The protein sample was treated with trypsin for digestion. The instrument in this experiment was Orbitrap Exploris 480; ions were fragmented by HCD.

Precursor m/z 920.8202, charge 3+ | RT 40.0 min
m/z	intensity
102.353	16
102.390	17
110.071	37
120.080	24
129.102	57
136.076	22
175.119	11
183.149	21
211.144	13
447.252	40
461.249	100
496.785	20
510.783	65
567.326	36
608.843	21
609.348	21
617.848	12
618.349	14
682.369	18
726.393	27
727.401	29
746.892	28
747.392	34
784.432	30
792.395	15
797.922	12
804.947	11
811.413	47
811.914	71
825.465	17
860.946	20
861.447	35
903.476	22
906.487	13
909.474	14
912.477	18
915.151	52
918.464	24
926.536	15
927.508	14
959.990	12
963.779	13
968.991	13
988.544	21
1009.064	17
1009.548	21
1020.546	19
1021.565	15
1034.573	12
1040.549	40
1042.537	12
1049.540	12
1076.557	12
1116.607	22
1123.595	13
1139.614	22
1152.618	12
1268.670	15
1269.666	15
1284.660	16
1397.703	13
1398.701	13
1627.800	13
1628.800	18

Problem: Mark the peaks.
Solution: 726.393 = y(5)+ | 825.465 = y(6)+ +V | 1040.549 = y(8)+ +NT | 1139.614 = y(9)+ +V | 1268.670 = y(10)+ +E | 1397.703 = y(11)+ +E | 1627.800 = y(13)+ +TE | 784.432 = b(7)+ | 461.249 = b(8)++ +H | 510.783 = b(9)++ +V | 567.326 = b(10)++ +L | 617.848 = b(11)++ +T | 682.369 = b(12)++ +E | 746.892 = b(13)++ +E | 811.413 = b(14)++ +E | 860.946 = b(15)++ +V | 129.102 = y(1)-H2O+ | 909.474 = y(7)-NH3+ | 903.476 = b(8)-H2O+ | 1116.607 = b(10)-NH3+ | 608.843 = b(11)-H2O++ | 110.071 = immonium H | 120.080 = immonium F | 609.348 = b(11)-H2O++ isotope | 618.349 = b(11)++ isotope | 747.392 = b(13)++ isotope | 811.914 = b(14)++ isotope | 861.447 = b(15)++ isotope | 1269.666 = y(10)+ isotope | 1398.701 = y(11)+ isotope | 1628.800 = y(13)+ isotope

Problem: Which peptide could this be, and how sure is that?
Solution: SRLEQLGHVLTEEEVNTVFERFK, confident

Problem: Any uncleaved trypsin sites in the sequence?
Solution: 2 left uncut: after R2 and R21.

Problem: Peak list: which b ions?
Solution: b7, b8, b9, b10, b11, b12, b13, b14 and b15.

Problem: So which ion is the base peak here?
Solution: What appears at m/z 461.249 is b(8)++, namely the first 8 residues (SRLEQLGH), charge 2+.